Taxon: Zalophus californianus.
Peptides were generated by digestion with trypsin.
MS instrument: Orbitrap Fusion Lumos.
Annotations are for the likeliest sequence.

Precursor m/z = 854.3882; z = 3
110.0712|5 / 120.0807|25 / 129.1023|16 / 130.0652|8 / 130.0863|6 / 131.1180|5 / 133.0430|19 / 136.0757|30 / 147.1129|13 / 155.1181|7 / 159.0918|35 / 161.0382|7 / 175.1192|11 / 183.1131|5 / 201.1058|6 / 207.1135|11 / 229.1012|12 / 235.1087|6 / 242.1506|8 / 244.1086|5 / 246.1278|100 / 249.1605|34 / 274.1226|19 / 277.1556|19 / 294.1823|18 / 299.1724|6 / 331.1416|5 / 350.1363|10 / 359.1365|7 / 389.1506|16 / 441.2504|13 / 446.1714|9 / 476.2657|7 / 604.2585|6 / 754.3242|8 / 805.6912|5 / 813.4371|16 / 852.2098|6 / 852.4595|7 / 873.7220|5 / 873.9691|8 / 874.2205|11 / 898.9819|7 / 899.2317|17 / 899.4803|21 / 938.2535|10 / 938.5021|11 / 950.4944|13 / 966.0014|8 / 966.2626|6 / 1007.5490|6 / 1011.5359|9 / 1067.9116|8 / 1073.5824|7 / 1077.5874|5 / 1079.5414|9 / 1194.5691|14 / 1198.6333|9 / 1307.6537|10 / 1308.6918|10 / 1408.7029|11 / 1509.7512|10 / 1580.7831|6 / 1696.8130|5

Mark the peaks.
147.1129	y1 +K
294.1823	y2 +F
441.2504	y3 +F
813.4371	y7
950.4944	y8 +H
1079.5414	y9 +E
1194.5691	y10 +D
1307.6537	y11 +L
1408.7029	y12 +T
1509.7512	y13 +T
1580.7831	y14 +A
274.1226	b2 +C(+57.02)L
389.1506	b3 +D
446.1714	b4 +G
129.1023	y1-H2O
130.0863	y1-NH3
277.1556	y2-NH3
133.0430	a1
246.1278	a2
207.1135	int(SF-CO)
235.1087	int(SF)
244.1086	int(GW)
331.1416	int(GWS)
350.1363	int(SFD)
359.1365	int(DGW)
110.0712	imm H
120.0807	imm F
159.0918	imm W

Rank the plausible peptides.
C(+57.02)LDGWSFDATTLDEHGAMLFFK
Match confidence: 99%

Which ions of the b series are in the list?
b2, b3 and b4.

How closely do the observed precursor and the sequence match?
The deviation from the calculated m/z of 854.3874 is +1.0 ppm.

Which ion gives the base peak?
m/z 246.1278 represents a2, namely the first 2 residues (CL), charge 1+, minus CO.

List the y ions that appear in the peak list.
y1, y2, y3, y7, y8, y9, y10, y11, y12, y13 and y14.